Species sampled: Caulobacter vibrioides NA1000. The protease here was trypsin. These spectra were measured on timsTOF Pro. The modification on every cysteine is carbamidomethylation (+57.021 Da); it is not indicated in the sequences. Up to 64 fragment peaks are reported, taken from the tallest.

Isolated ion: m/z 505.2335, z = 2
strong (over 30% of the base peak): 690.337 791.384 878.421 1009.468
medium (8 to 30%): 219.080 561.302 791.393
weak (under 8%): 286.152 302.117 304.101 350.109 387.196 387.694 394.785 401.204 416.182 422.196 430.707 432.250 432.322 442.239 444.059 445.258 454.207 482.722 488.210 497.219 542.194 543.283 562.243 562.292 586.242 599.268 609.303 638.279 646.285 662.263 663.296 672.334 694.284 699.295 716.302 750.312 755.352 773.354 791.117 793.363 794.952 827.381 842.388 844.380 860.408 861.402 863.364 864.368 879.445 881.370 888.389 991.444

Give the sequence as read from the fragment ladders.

Precursor: m/z 505.2335; charge: 2+; neutral mass: 1008.452 Da.

Here is the y series, read from the C-terminus and starting from water plus a proton (19.018):
y 432.250: +413.232 = a stretch of undetermined residues
y 561.302: +129.052 = E
y 690.337: +129.035 = E
y 791.393: +101.056 = T
y 878.421: +87.028 = S
Delta mass, final y ion to intact peptide (MH+): 131.04 = M

Take a proton (1.007) as the start and read the b series from the N-terminus:
b2 219.080: +218.073 = a gap consistent with A + M(+15.99), or M + S
b 863.364: +644.284 = a stretch of undetermined residues
Beyond the last b ion, up to the whole peptide (MH+, less water): 128.09 = K

Between the cleavages of b 863.364 and y 432.250, by the precursor mass: 285.15 = a gap consistent with E + R, or V + W

What the steps support is MSTEE<gap 285.15>K; they leave the rest open.

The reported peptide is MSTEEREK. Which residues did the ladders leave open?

285.15 = RE (calculated 285.144)
Whole peptide: calculated 1008.455 Da, measured 1008.452.

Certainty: secure
Annotated peaks:
  432.250 y3
  561.302 y4
  690.337 y5
  791.393 y6
  878.421 y7
  219.080 b2
  863.364 b7
  543.283 y4-H2O
  672.334 y5-H2O
  387.196 y6-H2O++
  860.408 y7-H2O
  861.402 y7-NH3
  430.707 y7-H2O++
  302.117 b3-H2O
  716.302 b6-H2O
  1009.468 parent
  286.152 int(ER)